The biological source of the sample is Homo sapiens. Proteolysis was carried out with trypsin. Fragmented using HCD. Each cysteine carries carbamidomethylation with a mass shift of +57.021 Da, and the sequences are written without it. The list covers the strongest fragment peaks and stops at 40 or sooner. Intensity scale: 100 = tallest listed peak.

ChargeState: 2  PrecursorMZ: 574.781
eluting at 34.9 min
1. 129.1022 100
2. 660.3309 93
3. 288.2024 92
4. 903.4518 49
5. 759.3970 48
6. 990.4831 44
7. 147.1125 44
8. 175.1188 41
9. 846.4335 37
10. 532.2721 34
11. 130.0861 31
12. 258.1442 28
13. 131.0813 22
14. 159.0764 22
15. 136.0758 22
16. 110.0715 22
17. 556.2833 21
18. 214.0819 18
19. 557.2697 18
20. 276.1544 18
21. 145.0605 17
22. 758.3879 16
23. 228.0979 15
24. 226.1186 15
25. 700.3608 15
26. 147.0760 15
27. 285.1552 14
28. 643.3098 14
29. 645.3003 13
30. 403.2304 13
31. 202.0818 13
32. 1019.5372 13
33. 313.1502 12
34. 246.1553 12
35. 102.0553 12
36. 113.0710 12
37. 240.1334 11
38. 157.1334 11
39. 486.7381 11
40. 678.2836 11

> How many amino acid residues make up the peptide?
The peptide is 11 residues long.

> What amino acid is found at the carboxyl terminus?
Arginine [R].

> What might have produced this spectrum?
ASSGSVQEDLR
Confidence: confident
Close rivals: nothing close

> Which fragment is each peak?
175.12 [y1], 288.20 [y2], 403.23 [y3], 532.27 [y4], 660.33 [y5], 759.40 [y6], 846.43 [y7], 903.45 [y8], 990.48 [y9], 159.08 [b2], 643.31 [y5-NH3], 486.74 [y9-H2O²⁺], 228.10 [b3-H2O], 131.08 [a2], 145.06 [internal-SG], 102.06 [immonium E]

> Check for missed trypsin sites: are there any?
It has none.

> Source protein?
Spermatogenesis-associated protein 31E1 (SPATA31E1, Q6ZUB1), residues 1055 to 1065.

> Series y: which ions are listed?
y1, y2, y3, y4, y5, y6, y7, y8 and y9.

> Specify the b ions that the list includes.
b2.